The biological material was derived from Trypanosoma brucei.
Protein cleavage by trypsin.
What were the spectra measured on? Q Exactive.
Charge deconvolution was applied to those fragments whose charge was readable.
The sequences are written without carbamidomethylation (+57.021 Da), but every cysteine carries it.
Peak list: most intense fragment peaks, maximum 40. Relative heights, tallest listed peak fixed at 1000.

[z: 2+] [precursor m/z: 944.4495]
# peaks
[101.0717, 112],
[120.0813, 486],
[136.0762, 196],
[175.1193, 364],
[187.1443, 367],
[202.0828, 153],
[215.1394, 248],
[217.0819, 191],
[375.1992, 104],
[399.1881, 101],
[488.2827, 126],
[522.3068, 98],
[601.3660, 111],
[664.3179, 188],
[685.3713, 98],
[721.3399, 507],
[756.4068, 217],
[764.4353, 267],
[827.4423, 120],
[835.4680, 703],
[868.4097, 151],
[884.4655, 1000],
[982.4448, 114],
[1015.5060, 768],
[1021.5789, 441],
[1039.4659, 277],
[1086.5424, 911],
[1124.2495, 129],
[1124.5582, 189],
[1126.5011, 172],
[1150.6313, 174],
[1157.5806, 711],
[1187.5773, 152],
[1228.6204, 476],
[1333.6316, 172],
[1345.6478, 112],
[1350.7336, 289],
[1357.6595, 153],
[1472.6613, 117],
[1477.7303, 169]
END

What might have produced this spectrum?
TLNSDEAAAMGAAYYALR - 99%

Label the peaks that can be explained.
136.0762 is Y immonium, 175.1193 is y1, 187.1443 is a2, 202.0828 is int(NS), 215.1394 is b2, 399.1881 is b4-NH3, 522.3068 is y4, 685.3713 is y5, 756.4068 is y6, 827.4423 is y7, 884.4655 is y8, 1015.5060 is y9, 1086.5424 is y10, 1157.5806 is y11, 1228.6204 is y12, 1357.6595 is y13

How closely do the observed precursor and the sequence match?
The calculated m/z is 944.4489, so the error is +0.6 ppm.